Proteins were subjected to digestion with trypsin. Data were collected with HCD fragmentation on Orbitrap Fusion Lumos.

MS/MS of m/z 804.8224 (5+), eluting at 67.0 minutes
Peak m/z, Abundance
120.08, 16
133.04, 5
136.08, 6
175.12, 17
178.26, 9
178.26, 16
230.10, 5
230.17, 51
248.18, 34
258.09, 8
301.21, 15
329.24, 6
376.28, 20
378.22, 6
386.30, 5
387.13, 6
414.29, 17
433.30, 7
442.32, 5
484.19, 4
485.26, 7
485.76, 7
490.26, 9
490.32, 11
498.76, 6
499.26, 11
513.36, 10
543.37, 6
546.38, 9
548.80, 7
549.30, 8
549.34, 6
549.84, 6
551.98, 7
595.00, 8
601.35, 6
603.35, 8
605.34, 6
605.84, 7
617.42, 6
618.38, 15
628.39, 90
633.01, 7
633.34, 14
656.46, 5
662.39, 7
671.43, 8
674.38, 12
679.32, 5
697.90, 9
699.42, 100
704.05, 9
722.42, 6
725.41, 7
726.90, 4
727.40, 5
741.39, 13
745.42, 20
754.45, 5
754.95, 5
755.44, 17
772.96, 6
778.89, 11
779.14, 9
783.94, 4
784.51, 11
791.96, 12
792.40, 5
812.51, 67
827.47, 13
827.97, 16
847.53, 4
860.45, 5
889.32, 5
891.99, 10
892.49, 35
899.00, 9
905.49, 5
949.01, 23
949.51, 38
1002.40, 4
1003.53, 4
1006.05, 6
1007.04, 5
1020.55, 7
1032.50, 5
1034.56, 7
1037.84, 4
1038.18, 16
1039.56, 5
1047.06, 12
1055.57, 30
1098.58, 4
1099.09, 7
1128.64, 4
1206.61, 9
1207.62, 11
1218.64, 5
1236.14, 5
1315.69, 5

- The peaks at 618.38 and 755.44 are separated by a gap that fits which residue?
  Gap: 137.06 | Match: histidine (H) | Residue mass: 137.06

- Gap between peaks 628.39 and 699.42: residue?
  Gap: 71.03 | Match: alanine (A) | Residue mass: 71.04

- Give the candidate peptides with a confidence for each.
  (+229.16)-AIVDALPPPC(+57.02)ESAC(+57.02)SLPTDVDK(+229.16)WFHHQK(+229.16)N (0.99)

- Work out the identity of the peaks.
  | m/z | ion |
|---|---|
| 120.08 | imm F |
| 133.04 | imm C(cam) |
| 230.10 | internal PC(+57.02)-CO |
| 230.17 | whole tag |
| 258.09 | internal PC(+57.02) |
| 301.21 | b(1) |
| 378.22 | y(4)++ |
| 386.30 | a(2) |
| 387.13 | internal PC(+57.02)E |
| 414.29 | b(2) |
| 484.19 | internal PPC(+57.02)E |
| 490.32 | y(2) |
| 513.36 | b(3) |
| 601.35 | y(3)-NH3 |
| 618.38 | y(3) |
| 628.39 | b(4) |
| 671.43 | a(5) |
| 699.42 | b(5) |
| 704.05 | y(13)+++ |
| 755.44 | y(4) |
| 784.51 | a(6) |
| 791.96 | y(8)++ |
| 812.51 | b(6) |
| 892.49 | y(5) |
| 899.00 | y(10)++ |
| 1007.04 | y(12)++ |
| 1037.84 | y(22)+++ |
| 1039.56 | y(6) |
| 1047.06 | y(13)-NH3++ |
| 1055.57 | y(13)++ |

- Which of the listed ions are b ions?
  b1, b2, b3, b4, b5 and b6.

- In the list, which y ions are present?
  y2, y3, y4, y5, y6, y8, y10, y12, y13 and y22.

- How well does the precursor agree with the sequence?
  m/z calculated: 804.8201. Resulting error: +2.8 ppm.